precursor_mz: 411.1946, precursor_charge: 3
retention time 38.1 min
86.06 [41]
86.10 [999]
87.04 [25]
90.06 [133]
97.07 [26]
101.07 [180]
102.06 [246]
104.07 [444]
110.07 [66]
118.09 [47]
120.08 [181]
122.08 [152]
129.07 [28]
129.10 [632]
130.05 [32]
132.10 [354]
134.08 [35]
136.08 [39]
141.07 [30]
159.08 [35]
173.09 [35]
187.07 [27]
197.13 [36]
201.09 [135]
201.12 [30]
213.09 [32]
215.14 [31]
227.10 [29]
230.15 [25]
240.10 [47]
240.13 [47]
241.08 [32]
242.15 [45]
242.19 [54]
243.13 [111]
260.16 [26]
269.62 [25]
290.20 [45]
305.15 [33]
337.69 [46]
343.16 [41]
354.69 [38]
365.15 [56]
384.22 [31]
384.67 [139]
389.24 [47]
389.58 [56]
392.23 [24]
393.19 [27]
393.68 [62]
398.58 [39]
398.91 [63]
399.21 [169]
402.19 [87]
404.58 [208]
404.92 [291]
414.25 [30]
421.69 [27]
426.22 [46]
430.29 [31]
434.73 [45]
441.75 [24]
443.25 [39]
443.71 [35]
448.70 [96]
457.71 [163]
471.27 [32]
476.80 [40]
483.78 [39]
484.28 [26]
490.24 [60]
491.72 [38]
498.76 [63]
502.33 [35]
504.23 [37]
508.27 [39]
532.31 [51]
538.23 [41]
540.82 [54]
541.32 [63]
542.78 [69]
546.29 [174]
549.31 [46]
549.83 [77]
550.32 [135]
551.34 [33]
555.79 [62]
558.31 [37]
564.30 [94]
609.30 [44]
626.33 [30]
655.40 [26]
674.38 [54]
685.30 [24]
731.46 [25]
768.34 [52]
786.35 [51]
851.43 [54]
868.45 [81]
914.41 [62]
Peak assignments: y_1 (90.06); b_4 (538.23); b_4²⁺ (269.62); b_5 (685.30); b_5²⁺ (343.16); b_6 (786.35); b_6²⁺ (393.68); b_7 (914.41); b_7²⁺ (457.71); y_2-H2O (201.09); b_6-H2O (768.34); b_6-H2O²⁺ (384.67); b_7-H2O²⁺ (448.70); imm Q (101.07); imm E (102.06); imm H (110.07); imm F (120.08)
Suggested sequence: REHDFTQVEA
Conf.: 99%
PTMs: none
Formula: C52H78N16O19
Share of listed intensity explained: 20%
Cleavages seen: 5 of 9
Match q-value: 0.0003
Protein match: NLR family CARD domain-containing protein 3 (NLRC3, Q7RTR2)
Protein's organism: Homo sapiens

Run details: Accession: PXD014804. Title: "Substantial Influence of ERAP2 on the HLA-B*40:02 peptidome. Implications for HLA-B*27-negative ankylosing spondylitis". The analysed material came from Homo sapiens. Sample conditions: strain: HMy2.C1R transfected with HLA-B*40:02; material: B lymphoblastoid cells; extract: HLA class I-bound peptides (W6/32 immunoaffinity, acid elution). No digest: the peptides were measured without adding a protease. Fragmentation: HCD; instrument: Q Exactive.